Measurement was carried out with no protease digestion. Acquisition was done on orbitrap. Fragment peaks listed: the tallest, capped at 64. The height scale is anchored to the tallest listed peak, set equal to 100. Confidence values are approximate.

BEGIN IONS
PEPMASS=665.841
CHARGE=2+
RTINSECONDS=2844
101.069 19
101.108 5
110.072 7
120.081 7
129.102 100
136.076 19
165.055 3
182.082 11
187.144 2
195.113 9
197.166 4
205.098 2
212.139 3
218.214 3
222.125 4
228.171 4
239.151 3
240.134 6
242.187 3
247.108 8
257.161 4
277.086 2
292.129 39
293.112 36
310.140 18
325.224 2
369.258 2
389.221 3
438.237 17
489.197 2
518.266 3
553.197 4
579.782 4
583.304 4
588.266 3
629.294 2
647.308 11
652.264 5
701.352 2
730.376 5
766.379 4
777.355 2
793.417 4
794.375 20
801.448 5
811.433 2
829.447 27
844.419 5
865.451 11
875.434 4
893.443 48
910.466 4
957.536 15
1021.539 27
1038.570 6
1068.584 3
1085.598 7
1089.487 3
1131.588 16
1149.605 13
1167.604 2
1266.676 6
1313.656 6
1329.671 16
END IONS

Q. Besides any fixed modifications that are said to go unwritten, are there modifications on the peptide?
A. Yes, this peptide has oxidation on M3.

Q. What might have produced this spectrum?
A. KLM[Oxidation]EEFVKQY - very strong, 99%

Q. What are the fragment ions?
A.
893.443,b7
292.129,y2-H2O
293.112,y2-NH3
829.447,b7-CH4SO
1021.539,b8
794.375,b6
101.069,immonium Q
136.076,immonium Y
310.140,y2
438.237,y3
1131.588,b9-H2O
957.536,b8-CH4SO
1149.605,b9
865.451,a7
647.308,b5
182.082,y1
1085.598,b9-CH4SO
120.081,immonium F
730.376,b6-CH4SO
101.108,a1
553.197,int(M[Oxidation]EEF)
257.161,int(KQ)
875.434,b7-H2O
228.171,int(VK)
766.379,a6
242.187,b2
389.221,b3
518.266,b4
1089.487,y8
325.224,b3-CH4SO
277.086,int(M[Oxidation]E)
629.294,b5-H2O
777.355,b6-NH3